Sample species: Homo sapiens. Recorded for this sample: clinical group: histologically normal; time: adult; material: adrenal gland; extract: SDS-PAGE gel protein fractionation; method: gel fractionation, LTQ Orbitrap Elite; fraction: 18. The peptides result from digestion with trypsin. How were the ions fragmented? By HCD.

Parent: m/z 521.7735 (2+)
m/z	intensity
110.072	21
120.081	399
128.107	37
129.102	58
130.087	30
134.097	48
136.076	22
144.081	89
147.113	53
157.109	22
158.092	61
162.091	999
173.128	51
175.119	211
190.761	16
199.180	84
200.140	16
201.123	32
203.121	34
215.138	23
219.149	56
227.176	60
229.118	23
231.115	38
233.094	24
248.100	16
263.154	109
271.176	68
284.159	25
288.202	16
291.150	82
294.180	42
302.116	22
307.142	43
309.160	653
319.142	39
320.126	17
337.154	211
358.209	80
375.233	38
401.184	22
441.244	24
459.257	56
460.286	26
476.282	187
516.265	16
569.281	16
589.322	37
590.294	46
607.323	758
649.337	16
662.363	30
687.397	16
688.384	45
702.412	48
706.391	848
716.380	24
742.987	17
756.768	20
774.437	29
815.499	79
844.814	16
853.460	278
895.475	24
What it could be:
#1 [+42.0106]-FFVMTSLR (0.99)
Molecular formula: C49H75N11O12S
Monoisotopic mass: 1041.5317 Da
Mass error: +0.7 ppm
Bonds covered: 7 of 7
Organism: Homo sapiens
Observed mass: 1041.532 Da
Residues the ladder does not order: none
Annotation:
mz,ion
175.119,y1
288.202,y2
375.233,y3
476.282,y4
607.323,y5
706.391,y6
853.460,y7
337.154,b2
157.109,y1-H2O
158.092,y1-NH3
271.176,y2-NH3
358.209,y3-NH3
459.257,y4-NH3
590.294,y5-NH3
688.384,y6-H2O
319.142,b2-H2O
162.091,a1
309.160,a2
173.128,internal SL-CO
201.123,internal SL
203.121,internal VM-CO
231.115,internal VM
233.094,internal MT
302.116,internal MTS-H2O
320.126,internal MTS
120.081,F immonium